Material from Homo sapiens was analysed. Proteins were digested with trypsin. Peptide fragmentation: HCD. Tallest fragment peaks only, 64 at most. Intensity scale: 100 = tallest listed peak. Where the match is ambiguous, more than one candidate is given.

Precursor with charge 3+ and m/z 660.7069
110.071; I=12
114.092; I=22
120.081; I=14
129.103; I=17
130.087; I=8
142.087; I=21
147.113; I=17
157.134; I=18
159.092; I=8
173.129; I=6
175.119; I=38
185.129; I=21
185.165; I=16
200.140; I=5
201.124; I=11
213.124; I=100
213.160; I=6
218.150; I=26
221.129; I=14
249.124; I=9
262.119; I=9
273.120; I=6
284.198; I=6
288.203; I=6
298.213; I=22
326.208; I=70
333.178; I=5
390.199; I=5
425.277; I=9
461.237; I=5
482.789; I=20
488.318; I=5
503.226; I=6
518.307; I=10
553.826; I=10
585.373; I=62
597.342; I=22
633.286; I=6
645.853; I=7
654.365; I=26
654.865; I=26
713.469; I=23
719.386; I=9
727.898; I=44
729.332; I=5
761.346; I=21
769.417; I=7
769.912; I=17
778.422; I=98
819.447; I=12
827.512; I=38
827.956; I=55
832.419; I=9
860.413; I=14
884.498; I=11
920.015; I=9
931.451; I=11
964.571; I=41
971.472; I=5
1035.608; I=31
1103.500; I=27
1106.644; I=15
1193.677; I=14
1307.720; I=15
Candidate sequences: {"[Acetyl]-VALVTFNSAAHNKPSLIR": 0.99}
Mods: acetylation on the N-terminus; Elemental formula: C89H146N26O25; Mass error: +1.8 ppm; Organism: Homo sapiens; Order not shown by the fragments: S15-L16
Fragment assignments: 175.119 y1, 288.203 y2, 488.318 y4, 585.373 y5, 713.469 y6, 827.512 y7, 964.571 y8, 482.789 y8^2+, 1035.608 y9, 518.307 y9^2+, 1106.644 y10, 553.826 y10^2+, 1193.677 y11, 597.342 y11^2+, 1307.720 y12, 654.365 y12^2+, 727.898 y13^2+, 778.422 y14^2+, 827.956 y15^2+, 884.498 y16^2+, 920.015 y17^2+, 142.087 b1, 213.124 b2, 326.208 b3, 425.277 b4, 645.853 y12-NH3^2+, 719.386 y13-NH3^2+, 769.912 y14-NH3^2+, 819.447 y15-NH3^2+, 114.092 a1, 185.129 a2, 298.213 a3, 173.129 int. VT-CO, 185.165 int. LV-CO, 201.124 int. VT, 213.160 int. LV, 221.129 int. TF-CO, 249.124 int. TF, 262.119 int. FN, 273.120 int. NSA, 284.198 int. ALV, 110.071 Imm-H, 120.081 Imm-F, 654.865 y12^2+ 13C